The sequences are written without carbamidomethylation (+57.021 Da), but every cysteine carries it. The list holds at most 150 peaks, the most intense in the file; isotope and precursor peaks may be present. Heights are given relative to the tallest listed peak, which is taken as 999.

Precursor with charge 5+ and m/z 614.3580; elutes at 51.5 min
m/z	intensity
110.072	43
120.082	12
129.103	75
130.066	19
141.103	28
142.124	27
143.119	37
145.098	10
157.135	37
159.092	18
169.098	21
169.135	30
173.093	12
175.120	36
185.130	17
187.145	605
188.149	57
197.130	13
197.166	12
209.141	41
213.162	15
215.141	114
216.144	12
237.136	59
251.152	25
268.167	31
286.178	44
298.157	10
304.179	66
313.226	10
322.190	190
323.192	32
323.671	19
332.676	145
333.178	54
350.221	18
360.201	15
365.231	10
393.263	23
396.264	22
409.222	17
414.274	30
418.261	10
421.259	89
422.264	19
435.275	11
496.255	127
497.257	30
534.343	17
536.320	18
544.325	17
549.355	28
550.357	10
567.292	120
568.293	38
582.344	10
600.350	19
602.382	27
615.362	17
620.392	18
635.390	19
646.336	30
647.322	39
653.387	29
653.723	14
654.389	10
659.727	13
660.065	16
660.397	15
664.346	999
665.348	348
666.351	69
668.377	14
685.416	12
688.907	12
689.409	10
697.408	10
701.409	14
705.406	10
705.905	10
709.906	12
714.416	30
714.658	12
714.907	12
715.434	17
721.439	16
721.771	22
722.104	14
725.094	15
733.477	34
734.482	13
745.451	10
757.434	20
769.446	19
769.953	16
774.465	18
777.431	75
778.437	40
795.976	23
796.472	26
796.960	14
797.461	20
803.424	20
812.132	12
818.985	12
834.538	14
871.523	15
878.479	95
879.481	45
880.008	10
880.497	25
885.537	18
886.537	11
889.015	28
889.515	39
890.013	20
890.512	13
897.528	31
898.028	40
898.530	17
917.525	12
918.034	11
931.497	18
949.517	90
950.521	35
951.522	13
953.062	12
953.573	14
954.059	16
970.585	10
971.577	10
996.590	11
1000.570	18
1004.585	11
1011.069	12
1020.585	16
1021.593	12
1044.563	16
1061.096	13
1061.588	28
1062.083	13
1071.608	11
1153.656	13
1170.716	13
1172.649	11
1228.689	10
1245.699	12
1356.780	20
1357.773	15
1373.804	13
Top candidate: TLAIHVKALTADSIRITWKATLPASSFR (prob. 0.99)
Modifications: none; Formula: C140H231N39O38; Theoretical neutral mass: 3066.7342 Da; Organism: Homo sapiens; Measured neutral mass: 3066.754 Da; Stretches of unproven order: T1-L2, I4-H5, K7-T10, A11-D12, S13-R15, I16-K19
Assigned peaks:
m/z 110.07: Imm-H
m/z 120.08: Imm-F
m/z 141.10: internal PA-CO
m/z 145.10: internal TA-CO
m/z 157.14: internal LA-CO
m/z 159.09: Imm-W
m/z 169.10: internal PA
m/z 173.09: internal TA
m/z 175.12: y1
m/z 185.13: internal LA
m/z 187.15: a2
m/z 188.15: a2 13C
m/z 197.13: b2-H2O
m/z 209.14: internal HV-CO
m/z 215.14: b2
m/z 216.14: b2 13C
m/z 237.14: internal HV
m/z 251.15: internal IH
m/z 268.17: b3-H2O
m/z 286.18: b3
m/z 304.18: y2-H2O
m/z 313.23: internal KAL
m/z 322.19: y2
m/z 323.19: y2 13C
m/z 323.67: y6-H2O^2
m/z 332.68: y6^2
m/z 333.18: y6^2 13C
m/z 350.22: b10^3
m/z 365.23: internal HVK
m/z 409.22: y3
m/z 414.27: internal KALT
m/z 421.26: internal AIHV
m/z 422.26: internal AIHV 13C
m/z 435.28: internal LAIH
m/z 496.26: y4
m/z 497.26: y4 13C
m/z 536.32: b5
m/z 567.29: y5
m/z 568.29: y5 13C
m/z 635.39: b6
m/z 646.34: y6-H2O
m/z 647.32: y6-NH3
m/z 664.35: y6
m/z 665.35: y6 13C
m/z 666.35: y6 13C2
m/z 777.43: y7
m/z 778.44: y7 13C
m/z 795.98: b15^2
m/z 796.47: b15^2 13C
m/z 878.48: y8
m/z 879.48: y8 13C
m/z 917.53: y16^2
m/z 918.03: y16^2 13C
m/z 931.50: y9-H2O
m/z 949.52: y9
m/z 950.52: y9 13C
m/z 951.52: y9 13C2
m/z 1373.80: b26^2

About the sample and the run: This sample is of Homo sapiens origin. Proteins were digested with trypsin. The fragments were produced by HCD.